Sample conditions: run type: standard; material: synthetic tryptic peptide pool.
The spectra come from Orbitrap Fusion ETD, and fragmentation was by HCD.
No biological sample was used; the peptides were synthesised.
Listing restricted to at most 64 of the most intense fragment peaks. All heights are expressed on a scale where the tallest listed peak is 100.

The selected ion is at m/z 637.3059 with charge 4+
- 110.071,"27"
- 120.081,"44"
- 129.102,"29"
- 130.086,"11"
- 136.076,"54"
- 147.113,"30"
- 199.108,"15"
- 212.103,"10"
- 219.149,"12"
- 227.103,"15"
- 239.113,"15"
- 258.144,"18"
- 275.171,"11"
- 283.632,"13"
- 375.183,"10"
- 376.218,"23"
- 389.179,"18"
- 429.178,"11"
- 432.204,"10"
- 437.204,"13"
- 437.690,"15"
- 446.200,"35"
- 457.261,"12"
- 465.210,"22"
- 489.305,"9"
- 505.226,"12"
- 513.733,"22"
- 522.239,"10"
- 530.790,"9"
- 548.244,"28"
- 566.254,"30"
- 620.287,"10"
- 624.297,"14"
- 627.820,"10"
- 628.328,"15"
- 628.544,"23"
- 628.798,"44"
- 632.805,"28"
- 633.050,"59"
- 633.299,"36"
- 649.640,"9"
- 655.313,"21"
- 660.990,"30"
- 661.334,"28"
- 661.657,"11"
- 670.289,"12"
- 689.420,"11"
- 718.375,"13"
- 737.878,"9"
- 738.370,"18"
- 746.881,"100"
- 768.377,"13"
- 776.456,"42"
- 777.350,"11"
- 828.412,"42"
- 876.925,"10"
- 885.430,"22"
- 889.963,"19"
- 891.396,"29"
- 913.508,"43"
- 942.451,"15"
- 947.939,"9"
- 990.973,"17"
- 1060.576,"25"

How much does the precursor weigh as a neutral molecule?
Using (m/z − 1.00728) × 4, the mass is 2545.194 Da.

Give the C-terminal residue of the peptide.
Lysine, symbol K.

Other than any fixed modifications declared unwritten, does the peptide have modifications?
No, none.

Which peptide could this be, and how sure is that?
PETHTPNNYGNNFFHSSLLTQK
Reliability: firm, 99%

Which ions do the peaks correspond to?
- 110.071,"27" immonium H
- 120.081,"44" immonium F
- 129.102,"29" y1-H2O
- 130.086,"11" y1-NH3
- 136.076,"54" immonium Y
- 147.113,"30" y1
- 199.108,"15" a2
- 212.103,"10" PN internal
- 219.149,"12" unknown
- 227.103,"15" b2
- 239.113,"15" TH internal
- 258.144,"18" y2-NH3
- 275.171,"11" y2
- 283.632,"13" b5++
- 375.183,"10" unknown
- 376.218,"23" y3
- 389.179,"18" b7++
- 429.178,"11" unknown
- 432.204,"10" FFH internal
- 437.204,"13" unknown
- 437.690,"15" b8-NH3++
- 446.200,"35" b8++
- 457.261,"12" y8++
- 465.210,"22" b4
- 489.305,"9" y4
- 505.226,"12" unknown
- 513.733,"22" unknown
- 522.239,"10" unknown
- 530.790,"9" y9++
- 548.244,"28" b5-H2O
- 566.254,"30" b5
- 620.287,"10" unknown
- 624.297,"14" unknown
- 627.820,"10" unknown
- 628.328,"15" unknown
- 628.544,"23" unknown
- 628.798,"44" unknown
- 632.805,"28" p-H2O++++
- 633.050,"59" p-NH3++++
- 633.299,"36" p-NH3++++ iso1
- 649.640,"9" unknown
- 655.313,"21" unknown
- 660.990,"30" y17+++
- 661.334,"28" y17+++ iso1
- 661.657,"11" y17+++ iso2
- 670.289,"12" b12++
- 689.420,"11" y6
- 718.375,"13" y12++
- 737.878,"9" y13-H2O++
- 738.370,"18" y13-NH3++
- 746.881,"100" y13++
- 768.377,"13" unknown
- 776.456,"42" y7
- 777.350,"11" b7
- 828.412,"42" y14++
- 876.925,"10" y15-NH3++
- 885.430,"22" y15++
- 889.963,"19" unknown
- 891.396,"29" b8
- 913.508,"43" y8
- 942.451,"15" y16++
- 947.939,"9" unknown
- 990.973,"17" y17++
- 1060.576,"25" y9

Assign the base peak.
Assignment for m/z 746.881: y13++, i.e. the last 13 residues (GNNFFHSSLLTQK), charge 2+.

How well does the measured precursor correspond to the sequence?
m/z calculated: 637.3069. Resulting error: -1.6 ppm.

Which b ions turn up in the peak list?
b2, b4, b5, b7, b8 and b12.

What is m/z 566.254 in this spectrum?
Assignment for m/z 566.254: b5, i.e. the first 5 residues (PETHT), charge 1+.